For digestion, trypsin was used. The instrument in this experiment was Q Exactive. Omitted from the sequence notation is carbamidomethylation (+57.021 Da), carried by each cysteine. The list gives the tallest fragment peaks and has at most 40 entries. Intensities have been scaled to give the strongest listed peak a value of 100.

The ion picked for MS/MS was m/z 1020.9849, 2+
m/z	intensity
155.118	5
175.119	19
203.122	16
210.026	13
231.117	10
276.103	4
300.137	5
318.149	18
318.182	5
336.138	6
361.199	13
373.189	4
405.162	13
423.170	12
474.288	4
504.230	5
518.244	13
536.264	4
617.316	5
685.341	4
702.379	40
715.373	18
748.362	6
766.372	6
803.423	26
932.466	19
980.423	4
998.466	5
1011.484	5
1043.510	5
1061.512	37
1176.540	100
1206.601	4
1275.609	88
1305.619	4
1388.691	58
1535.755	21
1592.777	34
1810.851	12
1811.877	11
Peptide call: VMSMGFLVDEETPMIWR 99%
Formula: C91H141N21O26S3
Calculated mass: 2039.9519 Da
Mass error: +1.7 ppm
Intensity explained: 83%
Bond coverage: 14 of 16
Order not shown by the fragments: V1-M2, P13-M14
Fragment annotation:
155.118	5	none
175.119	19	y1
203.122	16	a2
210.026	13	none
231.117	10	b2
276.103	4	int. SMG
300.137	5	b3-H2O
318.149	18	b3
318.182	5	int. GFL
336.138	6	int. MGF
361.199	13	y2
373.189	4	none
405.162	13	none
423.170	12	int. SMGF
474.288	4	y3
504.230	5	none
518.244	13	none
536.264	4	none
617.316	5	none
685.341	4	none
702.379	40	y5
715.373	18	none
748.362	6	b7-H2O
766.372	6	b7
803.423	26	y6
932.466	19	y7
980.423	4	none
998.466	5	none
1011.484	5	none
1043.510	5	y8-H2O
1061.512	37	y8
1176.540	100	y9
1206.601	4	none
1275.609	88	y10
1305.619	4	none
1388.691	58	y11
1535.755	21	y12
1592.777	34	y13
1810.851	12	y15
1811.877	11	none